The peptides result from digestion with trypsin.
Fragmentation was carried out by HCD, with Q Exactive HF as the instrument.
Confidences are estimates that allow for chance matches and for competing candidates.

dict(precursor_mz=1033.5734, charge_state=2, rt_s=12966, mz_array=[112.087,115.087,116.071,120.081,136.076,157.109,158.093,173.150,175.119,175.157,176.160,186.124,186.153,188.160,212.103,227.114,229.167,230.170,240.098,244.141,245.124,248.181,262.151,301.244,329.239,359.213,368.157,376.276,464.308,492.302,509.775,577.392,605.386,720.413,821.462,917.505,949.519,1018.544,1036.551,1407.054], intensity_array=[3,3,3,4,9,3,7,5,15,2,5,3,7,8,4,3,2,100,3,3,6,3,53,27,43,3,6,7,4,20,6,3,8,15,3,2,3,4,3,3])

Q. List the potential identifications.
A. [TMT6plex]-VYLDTQSLLLNVTDSR
Certainty: very high

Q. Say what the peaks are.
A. 112.09 [R-NH3 immonium]; 136.08 [Y immonium]; 157.11 [y1-H2O]; 158.09 [y1-NH3]; 175.12 [y1]; 230.17 [whole tag]; 244.14 [y2-H2O]; 245.12 [y2-NH3]; 262.15 [y2]; 301.24 [a1]; 329.24 [b1]; 464.31 [a2]; 492.30 [b2]; 577.39 [a3]; 605.39 [b3]; 720.41 [b4]; 821.46 [b5]; 917.51 [y8]; 949.52 [b6]; 1018.54 [b7-H2O]; 1036.55 [b7]

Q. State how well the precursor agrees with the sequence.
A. Theoretical m/z 1033.5702; mass error +3.1 ppm.

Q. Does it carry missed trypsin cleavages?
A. None.